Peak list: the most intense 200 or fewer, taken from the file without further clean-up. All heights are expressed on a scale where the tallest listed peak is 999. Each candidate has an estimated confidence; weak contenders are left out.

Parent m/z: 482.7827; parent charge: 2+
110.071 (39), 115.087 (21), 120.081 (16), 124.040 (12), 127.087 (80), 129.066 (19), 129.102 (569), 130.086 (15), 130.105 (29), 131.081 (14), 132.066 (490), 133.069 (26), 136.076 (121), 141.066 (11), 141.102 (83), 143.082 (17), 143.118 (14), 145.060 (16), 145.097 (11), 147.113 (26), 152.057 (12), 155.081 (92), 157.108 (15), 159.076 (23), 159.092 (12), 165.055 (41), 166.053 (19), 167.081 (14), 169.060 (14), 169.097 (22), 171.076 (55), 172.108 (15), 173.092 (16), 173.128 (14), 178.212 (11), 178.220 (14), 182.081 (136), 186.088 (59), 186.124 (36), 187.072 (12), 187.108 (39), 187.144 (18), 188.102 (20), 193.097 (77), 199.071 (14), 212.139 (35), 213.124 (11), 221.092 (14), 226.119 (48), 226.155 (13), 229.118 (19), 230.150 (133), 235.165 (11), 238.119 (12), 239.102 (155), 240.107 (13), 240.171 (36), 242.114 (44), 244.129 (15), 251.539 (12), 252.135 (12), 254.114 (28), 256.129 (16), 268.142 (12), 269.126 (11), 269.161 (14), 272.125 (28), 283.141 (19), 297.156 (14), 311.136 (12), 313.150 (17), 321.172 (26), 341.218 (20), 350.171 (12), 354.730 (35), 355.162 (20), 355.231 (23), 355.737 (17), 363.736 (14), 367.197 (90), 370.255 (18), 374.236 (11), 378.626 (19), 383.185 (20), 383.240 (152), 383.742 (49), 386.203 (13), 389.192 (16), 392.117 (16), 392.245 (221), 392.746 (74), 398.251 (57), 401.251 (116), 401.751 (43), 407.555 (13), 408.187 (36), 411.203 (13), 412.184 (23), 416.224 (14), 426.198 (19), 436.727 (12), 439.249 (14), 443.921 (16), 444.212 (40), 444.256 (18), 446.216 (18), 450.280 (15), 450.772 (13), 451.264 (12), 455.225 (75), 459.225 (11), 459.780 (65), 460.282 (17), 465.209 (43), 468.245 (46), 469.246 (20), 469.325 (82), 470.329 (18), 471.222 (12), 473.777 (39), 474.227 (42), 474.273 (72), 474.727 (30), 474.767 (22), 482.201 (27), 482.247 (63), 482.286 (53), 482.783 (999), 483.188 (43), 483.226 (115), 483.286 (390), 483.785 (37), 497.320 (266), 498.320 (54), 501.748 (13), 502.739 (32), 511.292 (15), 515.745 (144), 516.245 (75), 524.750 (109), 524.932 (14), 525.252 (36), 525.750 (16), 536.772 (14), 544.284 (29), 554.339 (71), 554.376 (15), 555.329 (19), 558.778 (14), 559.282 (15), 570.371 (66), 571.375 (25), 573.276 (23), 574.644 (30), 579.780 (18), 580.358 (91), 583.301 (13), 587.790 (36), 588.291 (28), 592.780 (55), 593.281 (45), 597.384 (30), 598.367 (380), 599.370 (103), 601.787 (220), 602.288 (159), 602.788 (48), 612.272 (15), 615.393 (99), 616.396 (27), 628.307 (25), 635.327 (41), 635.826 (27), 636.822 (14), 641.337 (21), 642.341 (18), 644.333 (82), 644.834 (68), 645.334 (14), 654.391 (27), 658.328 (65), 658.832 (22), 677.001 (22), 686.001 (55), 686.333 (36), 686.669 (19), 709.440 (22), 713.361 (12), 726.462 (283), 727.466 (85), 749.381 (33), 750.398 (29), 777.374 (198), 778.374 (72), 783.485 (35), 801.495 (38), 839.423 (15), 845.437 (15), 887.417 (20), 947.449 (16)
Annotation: imm Y (136.076) | y1+ (182.081) | y2-H2O+ (221.092) | y2+ (239.102) | y2+ iso1 (240.107) | b2-NH3+ (268.142) | int(QLV) (341.218) | y3-NH3+ (350.171) | b6-H2O++ (354.730) | b6-H2O++ iso1 (355.231) | b6++ (363.736) | y3+ (367.197) | a3+ (370.255) | b7-H2O++ (383.240) | b7-H2O++ iso1 (383.742) | b7++ (392.245) | b7++ iso1 (392.746) | b3+ (398.251) | y4+ (468.245) | y4+ iso1 (469.246) | a4+ (469.325) | a4+ iso1 (470.329) | precursor-H2O++ (473.777) | precursor-NH3++ (474.273) | precursor++ (482.783) | precursor++ iso1 (483.286) | precursor++ iso2 (483.785) | b4+ (497.320) | b4+ iso1 (498.320) | a5+ (570.371) | a5+ iso1 (571.375) | b5-H2O+ (580.358) | b5+ (598.367) | b5+ iso1 (599.370) | b6-NH3+ (709.440) | b6+ (726.462) | b6+ iso1 (727.466) | b7+ (783.485)
Candidate peptides:
- RQLVTKGY	0.99
Mods: none
Molecular formula: C43H73N13O12
Theoretical neutral mass: 963.5502 Da
Mass error: +0.7 ppm
Intensity explained: 40%
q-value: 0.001
Source protein: Sentrin-specific protease 5 (SENP5, Q96HI0)
Neutral mass: 963.551 Da
Order taken from the database: R1-L3

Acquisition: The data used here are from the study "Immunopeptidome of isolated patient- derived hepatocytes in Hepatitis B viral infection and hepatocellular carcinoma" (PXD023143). Sample organism: Homo sapiens. A protease was not used on the sample before the peptides were measured. Fragmentation: HCD; instrument: Orbitrap Fusion Lumos.